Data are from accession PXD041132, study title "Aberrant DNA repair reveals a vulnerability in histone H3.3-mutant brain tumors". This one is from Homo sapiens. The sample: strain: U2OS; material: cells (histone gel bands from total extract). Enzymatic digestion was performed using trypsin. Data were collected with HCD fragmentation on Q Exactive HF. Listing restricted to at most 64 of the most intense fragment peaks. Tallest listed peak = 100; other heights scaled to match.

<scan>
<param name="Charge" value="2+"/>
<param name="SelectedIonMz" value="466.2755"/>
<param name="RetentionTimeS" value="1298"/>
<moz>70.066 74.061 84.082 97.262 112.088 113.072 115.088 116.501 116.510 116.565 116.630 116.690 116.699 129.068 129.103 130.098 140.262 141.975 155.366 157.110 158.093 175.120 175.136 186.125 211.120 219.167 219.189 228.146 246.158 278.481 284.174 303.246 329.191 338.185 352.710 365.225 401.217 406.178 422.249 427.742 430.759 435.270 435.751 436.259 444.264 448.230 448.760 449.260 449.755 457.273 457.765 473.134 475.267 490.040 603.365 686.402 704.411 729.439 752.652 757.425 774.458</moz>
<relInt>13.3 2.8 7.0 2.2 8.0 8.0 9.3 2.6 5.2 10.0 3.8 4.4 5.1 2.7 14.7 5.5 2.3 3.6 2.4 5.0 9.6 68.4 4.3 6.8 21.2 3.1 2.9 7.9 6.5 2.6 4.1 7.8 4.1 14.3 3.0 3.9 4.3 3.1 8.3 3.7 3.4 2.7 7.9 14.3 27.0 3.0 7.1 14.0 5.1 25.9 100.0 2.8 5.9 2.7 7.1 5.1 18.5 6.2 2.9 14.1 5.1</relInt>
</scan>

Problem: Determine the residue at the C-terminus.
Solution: R (arginine).

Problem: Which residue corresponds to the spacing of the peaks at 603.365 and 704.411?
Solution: Spacing 101.046 -> threonine (T), residue mass 101.048.

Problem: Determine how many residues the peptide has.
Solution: Residue count: 8.

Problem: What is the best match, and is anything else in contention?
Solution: ARTKQTAR
Conf.: 99%

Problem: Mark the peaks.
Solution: imm. T at 74.061, imm. K-NH3 at 84.082, imm. R-NH3 at 112.088, y1-H2O at 157.110, y1-NH3 at 158.093, y1 at 175.120, b2-NH3 at 211.120, b2 at 228.146, y2 at 246.158, b5-H2O++ at 284.174, b3 at 329.191, y6++ at 352.710, y7-NH3++ at 422.249, y7++ at 430.759, prec-H2O++ at 457.273, prec-NH3++ at 457.765, y4 at 475.267, y5 at 603.365, b6 at 686.402, y6 at 704.411, a7 at 729.439, b7 at 757.425